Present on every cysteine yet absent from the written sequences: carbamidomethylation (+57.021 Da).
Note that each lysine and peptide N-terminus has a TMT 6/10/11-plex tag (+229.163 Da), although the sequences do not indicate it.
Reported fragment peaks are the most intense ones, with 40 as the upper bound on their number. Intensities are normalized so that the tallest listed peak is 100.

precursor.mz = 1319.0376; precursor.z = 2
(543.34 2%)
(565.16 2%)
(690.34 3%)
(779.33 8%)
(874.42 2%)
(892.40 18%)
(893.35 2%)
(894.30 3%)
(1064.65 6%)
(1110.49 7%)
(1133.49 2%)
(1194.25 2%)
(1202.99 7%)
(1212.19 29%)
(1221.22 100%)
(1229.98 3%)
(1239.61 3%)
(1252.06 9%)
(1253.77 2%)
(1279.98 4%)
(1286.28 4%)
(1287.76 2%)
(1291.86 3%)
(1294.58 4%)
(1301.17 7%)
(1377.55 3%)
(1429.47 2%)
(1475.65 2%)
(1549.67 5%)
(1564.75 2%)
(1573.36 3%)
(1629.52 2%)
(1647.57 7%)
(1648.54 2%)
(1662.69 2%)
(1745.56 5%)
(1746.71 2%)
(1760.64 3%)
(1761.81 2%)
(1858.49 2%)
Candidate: LSLFSDGDS(+79.97)S(+79.97)ESEDTLSSSER [almost certain]
PTMs: phosphorylation on S9 and phosphorylation on S10
Formula: C98[13C]4H164N25[15N]O51P2
Bonds covered: 9 of 20
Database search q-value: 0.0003
From protein: Serine/threonine-protein kinase VRK3 (VRK3, Q8IV63)
Residues: 74-94
Measured neutral mass: 2636.061 Da
Order taken from the database: L1-L3, S5-D6, G7-D8, S12-E13, T15-L16, S17-R21
Annotation: b6 at 892.40 | y7 at 779.33 | y15-H3PO4 at 1647.57 | y10 at 1110.49 | b8 at 1064.65 | y15 at 1745.56 | y11 at 1239.61 | y13 at 1573.36 | b14-H3PO4 at 1760.64 | y8 at 894.30 | b4 at 690.34 | y13-H3PO4 at 1475.65 | b9-H3PO4 at 1133.49 | b14-H3PO4 isotope at 1761.81 | y5 at 565.16 | y15-H3PO4 isotope at 1648.54 | b6 isotope at 893.35 | b11-H3PO4 at 1429.47 | b6-H2O at 874.42 | y15 isotope at 1746.71 | b14 at 1858.49 | b3 at 543.34

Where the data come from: The sample was sourced from Homo sapiens. Proteolysis: trypsin. Instrument: Orbitrap Fusion Lumos, CID. Fragment masses are of low resolution, good to about 0.5 m/z.